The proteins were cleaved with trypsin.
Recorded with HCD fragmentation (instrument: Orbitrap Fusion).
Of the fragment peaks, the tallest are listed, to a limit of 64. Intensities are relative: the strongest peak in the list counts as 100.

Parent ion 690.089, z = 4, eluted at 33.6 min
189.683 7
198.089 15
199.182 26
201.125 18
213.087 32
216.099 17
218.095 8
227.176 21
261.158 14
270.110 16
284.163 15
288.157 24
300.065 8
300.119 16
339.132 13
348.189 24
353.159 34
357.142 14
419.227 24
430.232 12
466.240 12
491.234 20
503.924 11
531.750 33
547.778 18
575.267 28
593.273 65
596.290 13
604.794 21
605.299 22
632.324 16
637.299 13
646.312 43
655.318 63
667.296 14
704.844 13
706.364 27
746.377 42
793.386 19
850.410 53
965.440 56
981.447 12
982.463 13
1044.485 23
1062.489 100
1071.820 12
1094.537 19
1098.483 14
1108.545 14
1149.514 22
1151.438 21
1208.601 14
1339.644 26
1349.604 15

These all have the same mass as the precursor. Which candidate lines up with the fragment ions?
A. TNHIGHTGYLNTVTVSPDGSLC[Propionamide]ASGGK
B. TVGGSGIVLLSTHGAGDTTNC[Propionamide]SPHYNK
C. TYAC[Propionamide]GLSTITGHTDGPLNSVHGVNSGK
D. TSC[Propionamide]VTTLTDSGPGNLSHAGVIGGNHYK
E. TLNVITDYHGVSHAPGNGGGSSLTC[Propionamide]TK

Result: A, TNHIGHTGYLNTVTVSPDGSLC[Propionamide]ASGGK. Ion matches (b and y): 24 for A, 2 for B, 0 for C, 0 for D and 1 for E.

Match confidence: 99%
Ion assignments:
- y11, 1062.49
- y6, 593.27
- b12^2, 655.32
- y10, 965.44
- y9, 850.41
- b12-H2O^2, 646.31
- b14-H2O^2, 746.38
- b3, 353.16
- y11^2, 531.75
- int PD, 213.09
- y12^2, 575.27
- y7, 706.36
- y4, 348.19
- y5, 419.23
- int TVS, 288.16
- y11-H2O, 1044.49
- b11^2 iso1, 605.30
- y12, 1149.51
- b11^2, 604.79
- b9^2, 491.23
- b10, 1094.54
- y8, 793.39
- int TV, 201.13
- b10^2, 547.78
- b2, 216.10
- int SPD, 300.12
- int PDG, 270.11
- int VSP, 284.16
- b2-H2O, 198.09
- b11, 1208.60
- y3, 261.16
- int SPDG, 357.14
- b11-NH3^2, 596.29
- b13^2, 704.84
- b4, 466.24
- b9, 981.45
- b14^3, 503.92